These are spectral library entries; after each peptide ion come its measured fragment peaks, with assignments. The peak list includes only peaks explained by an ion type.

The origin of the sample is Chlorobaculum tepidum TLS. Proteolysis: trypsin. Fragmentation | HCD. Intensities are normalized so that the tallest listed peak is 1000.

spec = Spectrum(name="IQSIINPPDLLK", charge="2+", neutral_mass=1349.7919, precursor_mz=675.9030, ms2={198.087: (35, "int. QS-H2O"), 201.123: (38, "int. SI"), 214.154: (28, "a2"), 216.097: (46, "int. QS"), 225.123: (116, "b2-NH3"), 228.134: (47, "int. IN"), 242.150: (354, "b2"), 310.139: (61, "int. PPD"), 311.171: (243, "b3-H2O"), 312.155: (30, "b3-NH3"), 326.171: (28, "int. PDL"), 329.182: (203, "b3"), 373.281: (46, "y3"), 414.270: (33, "a4"), 423.224: (69, "int. PPDL"), 424.183: (29, "int. NPPD"), 424.256: (78, "b4-H2O"), 442.266: (44, "b4"), 536.308: (116, "int. PPDLL"), 585.360: (70, "y5"), 664.401: (120, "y6-H2O"), 682.413: (1000, "y6"), 779.429: (62, "y7-NH3"), 796.456: (317, "y7"), 909.539: (223, "y8"), 1022.623: (102, "y9"), 1109.656: (551, "y10"), 1220.685: (54, "y11-NH3")})
Conf.: near certain, 99%